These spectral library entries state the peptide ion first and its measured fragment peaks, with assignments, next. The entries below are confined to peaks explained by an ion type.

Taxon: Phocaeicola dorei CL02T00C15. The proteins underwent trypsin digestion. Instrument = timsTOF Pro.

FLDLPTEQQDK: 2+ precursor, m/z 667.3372
233.167 / 73 <a2>, 261.164 / 65 <b2>, 342.203 / 36 <int(LDL)>, 376.186 / 359 <b3>,
390.198 / 63 <y3>, 423.201 / 85 <y7 2+>, 461.278 / 162 <a4>, 489.275 / 154 <b4>,
518.250 / 78 <y4>, 593.795 / 40 <y10 2+>, 658.327 / 48 <precursor-H2O 2+>, 748.339 / 66 <y6>,
827.403 / 35 <y7-H2O>, 828.378 / 42 <y7-NH3>, 845.399 / 1000 <y7>, 958.480 / 71 <y8>,
1073.512 / 281 <y9>
Est. probability: 99%

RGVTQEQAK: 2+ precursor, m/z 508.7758
396.230 / 110 <b4-H2O>, 414.244 / 336 <b4>, 426.713 / 132 <b8-H2O 2+>, 457.239 / 189 <y4-H2O>,
499.772 / 398 <precursor-H2O 2+>, 500.268 / 826 <precursor-NH3 2+>, 525.273 / 124 <b5-NH3>, 542.310 / 344 <b5>,
671.348 / 1000 <b6>, 771.412 / 269 <a7>, 799.407 / 639 <b7>, 842.449 / 386 <y8-H2O>,
853.416 / 124 <b8-NH3>, 870.441 / 515 <b8>
Est. probability: 98%

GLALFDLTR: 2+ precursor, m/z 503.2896
229.116 / 30 <int(DL)>, 242.151 / 57 <b3>, 276.169 / 43 <y2>, 317.658 / 26 <y5-NH3 2+>,
389.251 / 167 <y3>, 477.234 / 41 <int(FDLT)>, 494.285 / 125 <precursor-H2O 2+>, 651.345 / 1000 <y5>,
764.431 / 537 <y6>, 835.465 / 531 <y7>
Est. probability: 99%